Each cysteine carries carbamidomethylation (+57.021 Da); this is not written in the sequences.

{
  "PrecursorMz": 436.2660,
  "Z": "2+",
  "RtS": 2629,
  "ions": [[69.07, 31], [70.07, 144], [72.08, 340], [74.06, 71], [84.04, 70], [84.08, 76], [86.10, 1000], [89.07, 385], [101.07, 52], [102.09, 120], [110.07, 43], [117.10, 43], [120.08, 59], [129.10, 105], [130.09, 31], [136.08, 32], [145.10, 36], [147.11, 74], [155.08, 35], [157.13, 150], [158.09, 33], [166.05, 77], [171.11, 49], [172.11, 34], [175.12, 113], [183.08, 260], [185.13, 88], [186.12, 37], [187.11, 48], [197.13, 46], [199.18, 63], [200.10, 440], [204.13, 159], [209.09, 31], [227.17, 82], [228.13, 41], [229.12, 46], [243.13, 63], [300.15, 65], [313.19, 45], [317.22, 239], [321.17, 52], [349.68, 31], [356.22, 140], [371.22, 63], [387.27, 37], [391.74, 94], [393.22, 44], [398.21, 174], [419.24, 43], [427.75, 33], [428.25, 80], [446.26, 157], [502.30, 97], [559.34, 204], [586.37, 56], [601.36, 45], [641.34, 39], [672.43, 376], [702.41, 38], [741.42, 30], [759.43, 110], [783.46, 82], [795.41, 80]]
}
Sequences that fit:
1) AQLIELGK, probability 99%
Calculated mass: 870.5175 Da; Error: -0.0 ppm; Share of listed intensity explained: 59%; Cleavages seen: 6 of 7; Protein: Integral membrane protein (RAM_06530, A0A9R0NSD3); Protein positions: 170-177; Observed mass: 870.517 Da
Peak assignments:
E-H2O immonium 84.04
K-NH3 immonium 84.08
L/I immonium 86.10
Q immonium 101.07
y1-H2O 129.10
y1-NH3 130.09
y1 147.11
internal-LG 171.11
a2 172.11
b2-NH3 183.08
y2-H2O 186.12
y2-NH3 187.11
internal-LI-CO 199.18
b2 200.10
y2 204.13
internal-LI 227.17
internal-IE 243.13
internal-ELG 300.15
b3 313.19
y3 317.22
internal-LIE 356.22
y7-H2O^2 391.74
parent-NH3^2 427.75
y4-H2O 428.25
y4 446.26
y5 559.34
y6 672.43
y7-NH3 783.46

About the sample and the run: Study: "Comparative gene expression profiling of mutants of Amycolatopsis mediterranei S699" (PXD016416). Sample from Amycolatopsis mediterranei S699. Peptides were generated by digestion with trypsin. Which instrument? Q Exactive.